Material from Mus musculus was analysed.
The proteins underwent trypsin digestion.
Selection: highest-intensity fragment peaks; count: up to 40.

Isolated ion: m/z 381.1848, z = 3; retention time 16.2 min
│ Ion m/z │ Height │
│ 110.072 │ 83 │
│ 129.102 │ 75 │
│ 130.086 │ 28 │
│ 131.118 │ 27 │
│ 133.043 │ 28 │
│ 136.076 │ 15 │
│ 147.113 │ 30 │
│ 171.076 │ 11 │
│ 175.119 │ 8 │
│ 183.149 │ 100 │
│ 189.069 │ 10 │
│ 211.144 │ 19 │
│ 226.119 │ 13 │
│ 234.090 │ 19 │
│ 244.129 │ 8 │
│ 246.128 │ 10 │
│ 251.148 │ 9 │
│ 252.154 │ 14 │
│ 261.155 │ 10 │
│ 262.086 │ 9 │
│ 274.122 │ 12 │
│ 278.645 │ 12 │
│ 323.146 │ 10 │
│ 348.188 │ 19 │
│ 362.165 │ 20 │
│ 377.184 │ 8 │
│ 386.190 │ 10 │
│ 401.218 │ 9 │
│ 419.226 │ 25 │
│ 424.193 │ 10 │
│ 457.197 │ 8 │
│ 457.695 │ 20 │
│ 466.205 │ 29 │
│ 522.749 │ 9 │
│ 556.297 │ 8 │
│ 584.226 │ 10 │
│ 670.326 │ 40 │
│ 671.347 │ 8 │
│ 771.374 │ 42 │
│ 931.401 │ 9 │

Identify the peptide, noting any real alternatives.
  PLC[+57.0215]TGGHASNK 99%

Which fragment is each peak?
183.149 -> a2; 110.072 -> H immonium; 129.102 -> y1-H2O; 771.374 -> y8; 670.326 -> y7; 147.113 -> y1; 466.205 -> y9^2+; 130.086 -> y1-NH3; 133.043 -> C(cam) immonium; 419.226 -> y4; 362.165 -> b7^2+; 457.695 -> y9-NH3^2+; 211.144 -> b2; 234.090 -> internal-C[+57.0215]T-CO; 348.188 -> y3; 274.122 -> internal-LC[+57.0215]; 278.645 -> y5^2+; 323.146 -> internal-GGHA; 386.190 -> y8^2+; 261.155 -> y2; 246.128 -> internal-LC[+57.0215]-CO; 262.086 -> internal-C[+57.0215]T; 931.401 -> y9; 401.218 -> y4-H2O; 522.749 -> y10^2+; 457.197 -> y9-H2O^2+; 377.184 -> y8-H2O^2+; 244.129 -> y2-NH3

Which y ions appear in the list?
y1, y2, y3, y4, y5, y7, y8, y9 and y10.

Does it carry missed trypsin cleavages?
No.

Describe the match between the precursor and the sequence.
Theoretical m/z 381.1855; mass error -1.8 ppm.